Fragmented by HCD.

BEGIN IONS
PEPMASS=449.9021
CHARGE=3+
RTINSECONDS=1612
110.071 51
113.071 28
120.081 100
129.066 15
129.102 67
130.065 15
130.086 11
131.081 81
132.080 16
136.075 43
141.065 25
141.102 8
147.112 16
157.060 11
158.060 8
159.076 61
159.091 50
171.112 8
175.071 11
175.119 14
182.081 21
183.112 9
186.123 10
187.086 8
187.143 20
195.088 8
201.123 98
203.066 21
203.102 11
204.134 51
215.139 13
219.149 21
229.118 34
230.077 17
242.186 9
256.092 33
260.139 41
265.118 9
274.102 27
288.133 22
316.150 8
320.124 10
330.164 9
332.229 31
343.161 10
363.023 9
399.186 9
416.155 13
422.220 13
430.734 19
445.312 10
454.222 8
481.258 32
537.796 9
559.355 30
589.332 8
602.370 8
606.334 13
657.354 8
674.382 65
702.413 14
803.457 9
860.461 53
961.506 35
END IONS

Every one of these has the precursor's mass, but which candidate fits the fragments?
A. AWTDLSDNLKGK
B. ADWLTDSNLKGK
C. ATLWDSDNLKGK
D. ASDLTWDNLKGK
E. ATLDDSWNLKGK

D, that is, ASDLTWDNLKGK.

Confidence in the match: 0.99
Explained peaks: 147.112: y1 | 204.134: y2 | 332.229: y3 | 445.312: y4 | 559.355: y5 | 674.382: y6 | 860.461: y7 | 430.734: y7++ | 961.506: y8 | 481.258: y8++ | 537.796: y9++ | 159.076: b2 | 274.102: b3 | 129.102: y1-H2O | 130.086: y1-NH3 | 186.123: y2-H2O | 657.354: y6-NH3 | 422.220: y7-NH3++ | 141.065: b2-H2O | 256.092: b3-H2O | 131.081: a2 | 175.071: internal SD-CO | 187.143: internal LT-CO | 201.123: internal DL-CO | 203.066: internal SD | 215.139: internal LT | 229.118: internal DL | 230.077: internal DN | 242.186: internal LK | 260.139: internal TW-CO | 288.133: internal TW | 316.150: internal SDL | 330.164: internal DLT | 343.161: internal DNL | 416.155: internal WDN | 159.091: imm. W